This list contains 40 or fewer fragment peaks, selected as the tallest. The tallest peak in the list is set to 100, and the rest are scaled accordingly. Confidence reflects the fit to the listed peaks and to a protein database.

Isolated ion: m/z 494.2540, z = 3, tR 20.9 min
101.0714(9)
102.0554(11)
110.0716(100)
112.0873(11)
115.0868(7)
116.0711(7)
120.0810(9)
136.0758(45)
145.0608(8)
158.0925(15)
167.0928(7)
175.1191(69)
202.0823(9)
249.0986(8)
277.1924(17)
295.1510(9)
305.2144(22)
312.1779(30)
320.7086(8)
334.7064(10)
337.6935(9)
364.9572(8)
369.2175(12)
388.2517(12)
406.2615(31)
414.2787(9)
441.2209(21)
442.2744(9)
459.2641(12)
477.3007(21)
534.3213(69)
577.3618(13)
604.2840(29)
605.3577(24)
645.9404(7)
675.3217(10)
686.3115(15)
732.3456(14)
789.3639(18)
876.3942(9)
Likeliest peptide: [TMTpro]-TAGASGGAYEHR, probability 99%
Mods: a TMTpro tag on the N-terminus; Calculated mass: 1479.7391 Da; Mass error: +0.7 ppm; Backbone bonds with an ion: 11 of 11; Cleavage: one end was not made by the enzyme; Residues the ladder does not order: none
Ions assigned: 102.0554 immonium E, 110.0716 immonium H, 112.0873 immonium R-17, 136.0758 immonium Y, 145.0608 int(SG), 158.0925 y1-17, 175.1191 y1, 202.0823 int(SGG), 295.1510 y2-17, 305.2144 intact tag, 312.1779 y2, 406.2615 b1, 441.2209 y3, 477.3007 b2, 534.3213 b3, 577.3618 a4, 604.2840 y4, 605.3577 b4, 675.3217 y5, 732.3456 y6, 789.3639 y7, 876.3942 y8

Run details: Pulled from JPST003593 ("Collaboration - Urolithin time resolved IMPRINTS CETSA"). Sample: Homo sapiens. HEK293 cells treated, heat-challenged (IMPRINTS-CETSA), soluble proteins digested, TMT16-labelled, pooled and fractionated offline; fractions analysed by LC-MS/MS on a Q Exactive. The sample: strain: HEK293; material: cells; fraction: 2. The peptides come from proteins digested with trypsin. Instrument: Q Exactive; fragmentation: HCD.